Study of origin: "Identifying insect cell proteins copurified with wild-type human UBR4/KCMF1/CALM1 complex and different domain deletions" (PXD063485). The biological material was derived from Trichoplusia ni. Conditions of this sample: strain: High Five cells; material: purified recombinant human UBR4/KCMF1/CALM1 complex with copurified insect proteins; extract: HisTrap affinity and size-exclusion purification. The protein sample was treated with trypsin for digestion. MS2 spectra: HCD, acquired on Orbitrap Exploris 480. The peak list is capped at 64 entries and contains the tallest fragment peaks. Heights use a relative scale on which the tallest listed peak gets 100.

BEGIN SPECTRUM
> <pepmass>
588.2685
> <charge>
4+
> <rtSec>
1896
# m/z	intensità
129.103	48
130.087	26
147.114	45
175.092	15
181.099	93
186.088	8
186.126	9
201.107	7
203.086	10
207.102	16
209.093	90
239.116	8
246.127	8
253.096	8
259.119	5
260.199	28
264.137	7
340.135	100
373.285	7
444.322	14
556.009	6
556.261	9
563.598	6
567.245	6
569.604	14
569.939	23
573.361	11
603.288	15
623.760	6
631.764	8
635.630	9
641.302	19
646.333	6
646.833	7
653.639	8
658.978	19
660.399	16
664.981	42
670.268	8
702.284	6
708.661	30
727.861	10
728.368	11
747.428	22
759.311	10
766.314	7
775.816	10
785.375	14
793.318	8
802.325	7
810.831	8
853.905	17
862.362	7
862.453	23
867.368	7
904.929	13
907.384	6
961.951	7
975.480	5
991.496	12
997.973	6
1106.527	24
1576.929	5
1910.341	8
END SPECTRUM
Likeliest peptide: EPMANTHDYGKDEDSSEALLK - secure
Modified residues: none
Elemental formula: C98H152N26O39S
Calculated mass: 2349.0431 Da
Precursor error: +0.8 ppm
Share of listed intensity explained: 71%
From protein: Spectrin alpha chain isoform X1 (LOC113494614, A0A7E5VKL6)
Location: 914-934
Protein's organism: Trichoplusia ni
Precursor neutral mass: 2349.045 Da
What each peak is:
y1-H2O	129.103
y1-NH3	130.087
y1	147.114
int MA-CO	175.092
int AN	186.088
int GK	186.126
int MA	203.086
b2-H2O	209.093
int TH	239.116
int HD	253.096
y2	260.199
b3-H2O	340.135
y3	373.285
y4	444.322
y20++++	556.009
y20++++ isotope	556.261
y15+++	569.604
y15+++ isotope	569.939
y5	573.361
y16+++	603.288
y17+++	641.302
y12++	646.333
y12++ isotope	646.833
y6	660.399
y18+++	664.981
y19+++	708.661
y13++	727.861
y13++ isotope	728.368
y7	747.428
y14++	785.375
b14-H2O++	793.318
b14++	802.325
y15++	853.905
y8	862.453
y9	991.496
y10	1106.527